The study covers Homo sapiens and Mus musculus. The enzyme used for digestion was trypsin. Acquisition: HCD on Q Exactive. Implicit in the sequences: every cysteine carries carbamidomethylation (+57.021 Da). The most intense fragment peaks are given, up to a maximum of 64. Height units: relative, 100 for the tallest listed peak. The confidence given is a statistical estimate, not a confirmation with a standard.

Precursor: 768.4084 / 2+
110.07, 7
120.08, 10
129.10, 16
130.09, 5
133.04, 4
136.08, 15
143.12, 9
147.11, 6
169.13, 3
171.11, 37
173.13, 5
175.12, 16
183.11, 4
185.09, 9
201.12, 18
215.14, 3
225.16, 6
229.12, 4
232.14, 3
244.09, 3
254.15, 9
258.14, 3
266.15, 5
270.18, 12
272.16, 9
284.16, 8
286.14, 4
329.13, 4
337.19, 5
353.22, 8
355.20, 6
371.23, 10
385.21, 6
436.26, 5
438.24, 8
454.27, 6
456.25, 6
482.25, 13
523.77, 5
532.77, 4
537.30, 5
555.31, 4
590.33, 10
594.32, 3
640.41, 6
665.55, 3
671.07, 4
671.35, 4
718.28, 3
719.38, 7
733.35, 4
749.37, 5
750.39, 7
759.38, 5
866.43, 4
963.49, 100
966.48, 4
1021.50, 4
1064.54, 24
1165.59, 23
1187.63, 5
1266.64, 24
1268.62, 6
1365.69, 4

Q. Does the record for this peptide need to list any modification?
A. No, there is none to report.

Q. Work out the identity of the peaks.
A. 120.08 imm(F), 143.12 a2, 171.11 b2, 173.13 internal VT-CO, 175.12 y1, 183.11 internal VT-H2O, 201.12 internal VT, 244.09 internal EN, 254.15 internal AVT-H2O, 270.18 b3, 272.16 internal AVT, 353.22 b4-H2O, 371.23 b4, 454.27 b5-H2O, 482.25 y8++, 523.77 y9-H2O++, 532.77 y9++, 555.31 b6-H2O, 590.33 y5, 866.43 y7, 963.49 y8, 1064.54 y9, 1165.59 y10, 1266.64 y11, 1365.69 y12

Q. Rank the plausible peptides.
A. VAVTTTPFENTSIR (confidence 99%)

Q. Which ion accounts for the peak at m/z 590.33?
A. The signal at m/z 590.33 is annotated y5: the last 5 residues (NTSIR), charge 1+.

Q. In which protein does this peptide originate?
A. Microtubule-associated serine/threonine-protein kinase 1 (MAST1, Q9Y2H9, Homo sapiens), residues 1047 to 1060 (shared; other genes: 1).

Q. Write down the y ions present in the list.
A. y1, y5, y7, y8, y9, y10, y11 and y12.